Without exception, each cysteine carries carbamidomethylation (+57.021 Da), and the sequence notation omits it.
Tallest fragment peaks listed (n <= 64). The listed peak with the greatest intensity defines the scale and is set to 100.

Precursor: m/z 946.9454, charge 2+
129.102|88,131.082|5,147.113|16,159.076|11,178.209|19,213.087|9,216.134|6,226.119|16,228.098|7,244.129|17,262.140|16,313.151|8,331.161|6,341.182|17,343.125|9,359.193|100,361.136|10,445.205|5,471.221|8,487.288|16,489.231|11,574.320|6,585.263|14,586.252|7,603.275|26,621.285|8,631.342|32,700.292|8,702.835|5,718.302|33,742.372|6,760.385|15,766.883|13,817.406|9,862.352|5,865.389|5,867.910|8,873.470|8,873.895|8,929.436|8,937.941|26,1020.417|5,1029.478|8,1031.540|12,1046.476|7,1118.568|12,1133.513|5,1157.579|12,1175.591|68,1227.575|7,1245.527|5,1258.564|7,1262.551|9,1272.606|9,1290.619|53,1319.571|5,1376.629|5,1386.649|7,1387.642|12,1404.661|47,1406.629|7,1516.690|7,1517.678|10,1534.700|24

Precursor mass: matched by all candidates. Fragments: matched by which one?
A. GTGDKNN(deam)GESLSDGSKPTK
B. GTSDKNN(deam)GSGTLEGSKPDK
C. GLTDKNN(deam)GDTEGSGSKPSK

(B)
Matched b and y ions stand at 4 for A, 28 for B and 3 for C.

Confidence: confident
Matched peaks: 129.10 [y1-H2O]; 131.08 [a2]; 147.11 [y1]; 159.08 [b2]; 213.09 [internal PD]; 216.13 [internal SK]; 228.10 [b3-H2O]; 244.13 [y2-H2O]; 262.14 [y2]; 313.15 [internal SDK-H2O]; 331.16 [internal SDK]; 341.18 [y3-H2O]; 343.13 [b4-H2O]; 359.19 [y3]; 361.14 [b4]; 445.21 [internal SDKN]; 471.22 [b5-H2O]; 487.29 [y4]; 489.23 [b5]; 574.32 [y5]; 585.26 [b6-H2O]; 586.25 [b6-NH3]; 603.28 [b6]; 631.34 [y6]; 700.29 [b7-H2O]; 702.84 [y14++]; 718.30 [b7]; 742.37 [y7-H2O]; 760.39 [y7]; 766.88 [y15++]; 862.35 [b9]; 867.91 [y17++]; 873.47 [y8]; 873.90 [b18++]; 937.94 [p-H2O++]; 1020.42 [b11]; 1031.54 [y10]; 1118.57 [y11]; 1133.51 [b12]; 1157.58 [y12-H2O]; 1175.59 [y12]; 1245.53 [b13-NH3]; 1262.55 [b13]; 1272.61 [y13-H2O]; 1290.62 [y13]; 1319.57 [b14]; 1386.65 [y14-H2O]; 1387.64 [y14-NH3]; 1404.66 [y14]; 1516.69 [b16-H2O]; 1517.68 [b16-NH3]; 1534.70 [b16]